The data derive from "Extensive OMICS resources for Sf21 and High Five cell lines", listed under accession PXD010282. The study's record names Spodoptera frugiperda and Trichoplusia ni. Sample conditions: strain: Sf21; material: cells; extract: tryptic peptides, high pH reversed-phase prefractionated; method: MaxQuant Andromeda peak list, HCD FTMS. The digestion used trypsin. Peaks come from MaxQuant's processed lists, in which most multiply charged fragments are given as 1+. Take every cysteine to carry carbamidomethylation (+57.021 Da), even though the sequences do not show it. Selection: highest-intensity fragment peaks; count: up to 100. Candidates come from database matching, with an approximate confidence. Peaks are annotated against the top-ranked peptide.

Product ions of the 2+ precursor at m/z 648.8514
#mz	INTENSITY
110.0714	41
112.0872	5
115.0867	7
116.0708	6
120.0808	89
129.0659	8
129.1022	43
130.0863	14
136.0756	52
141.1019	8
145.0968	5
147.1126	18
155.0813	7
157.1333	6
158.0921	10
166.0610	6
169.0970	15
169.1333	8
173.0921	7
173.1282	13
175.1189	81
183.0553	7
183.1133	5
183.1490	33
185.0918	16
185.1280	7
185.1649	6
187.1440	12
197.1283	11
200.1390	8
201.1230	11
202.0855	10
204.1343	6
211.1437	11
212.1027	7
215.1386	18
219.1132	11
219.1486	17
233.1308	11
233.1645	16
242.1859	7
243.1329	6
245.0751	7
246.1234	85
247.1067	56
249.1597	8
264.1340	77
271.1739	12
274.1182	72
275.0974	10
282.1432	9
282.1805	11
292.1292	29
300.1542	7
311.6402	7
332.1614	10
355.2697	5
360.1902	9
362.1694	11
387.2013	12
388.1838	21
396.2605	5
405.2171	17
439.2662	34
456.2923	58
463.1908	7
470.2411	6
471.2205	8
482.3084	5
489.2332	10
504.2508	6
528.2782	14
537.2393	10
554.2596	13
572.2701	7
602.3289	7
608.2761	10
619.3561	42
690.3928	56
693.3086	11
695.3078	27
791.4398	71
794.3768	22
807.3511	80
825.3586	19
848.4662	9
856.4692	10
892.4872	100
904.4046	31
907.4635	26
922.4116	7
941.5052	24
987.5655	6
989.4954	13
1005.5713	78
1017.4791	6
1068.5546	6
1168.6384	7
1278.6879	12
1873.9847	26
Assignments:
175.1189 → y1
456.2923 → y4
619.3561 → y5
690.3928 → y6
791.4398 → y7
892.4872 → y8
1005.5713 → y9
1168.6384 → y10
292.1292 → b2
405.2171 → b3
158.0921 → y1-NH3
271.1739 → y2-NH3
439.2662 → y4-NH3
602.3289 → y5-NH3
987.5655 → y9-H2O
274.1182 → b2-H2O
387.2013 → b3-H2O
388.1838 → b3-NH3
489.2332 → b4-NH3
264.1340 → a2
141.1019 → internal PA-CO
145.0968 → internal TA-CO
155.0813 → internal TA-H2O
157.1333 → internal AL-CO
169.0970 → internal PA
173.0921 → internal TA
185.1280 → internal AL
187.1440 → internal LT-CO
197.1283 → internal LT-H2O
215.1386 → internal LT
282.1805 → internal PAL
332.1614 → internal AYP
112.0872 → imm(R-NH3)
136.0756 → imm(Y)
Proposed sequence: QYLTTAYPALR (firm)
PTMs: none | Formula: C60H93N15O17 | Calculated mass: 1295.6874 Da | Share of listed intensity explained: 48% | Backbone bonds with an ion: 8 of 10